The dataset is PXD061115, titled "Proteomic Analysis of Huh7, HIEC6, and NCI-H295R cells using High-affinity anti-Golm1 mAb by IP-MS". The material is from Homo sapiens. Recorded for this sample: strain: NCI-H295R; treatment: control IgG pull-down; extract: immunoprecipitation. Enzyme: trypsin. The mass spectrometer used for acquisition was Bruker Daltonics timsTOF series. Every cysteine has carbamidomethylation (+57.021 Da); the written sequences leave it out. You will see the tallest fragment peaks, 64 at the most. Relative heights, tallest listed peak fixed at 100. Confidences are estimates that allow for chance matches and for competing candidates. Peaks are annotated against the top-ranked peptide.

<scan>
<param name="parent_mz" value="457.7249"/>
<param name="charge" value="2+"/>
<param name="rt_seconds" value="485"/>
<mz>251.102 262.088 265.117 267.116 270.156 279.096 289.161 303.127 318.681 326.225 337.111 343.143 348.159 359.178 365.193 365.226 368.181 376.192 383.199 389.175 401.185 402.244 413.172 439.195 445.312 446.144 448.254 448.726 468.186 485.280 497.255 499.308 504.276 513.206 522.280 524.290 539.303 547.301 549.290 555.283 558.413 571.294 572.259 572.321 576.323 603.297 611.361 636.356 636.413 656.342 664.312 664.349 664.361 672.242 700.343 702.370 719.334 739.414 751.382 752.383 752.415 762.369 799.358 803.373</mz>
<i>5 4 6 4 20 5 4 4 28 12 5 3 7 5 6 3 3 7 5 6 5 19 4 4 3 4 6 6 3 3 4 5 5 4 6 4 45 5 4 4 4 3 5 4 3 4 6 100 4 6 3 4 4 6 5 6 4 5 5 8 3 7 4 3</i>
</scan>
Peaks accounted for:
y2 +NR 289.161
y3 +L 402.244
y4 +H 539.303
y4++ 270.156
y5 +P 636.356
y5++ 318.681
y6 +D 751.382
y6++ 376.192
b2 +YD 279.096
b4 +PH 513.206
y4-NH3 522.280
a2 251.102
int(HLN) 365.193
Top candidate: YDPHLNR (confidence 0.95)
Modifications: none | Monoisotopic mass: 913.4406 Da | Mass error: -5.9 ppm | Intensity explained: 52% | Bonds covered: 5 of 6 | Protein: Kelch-like protein 26 (KLHL26, Q53HC5)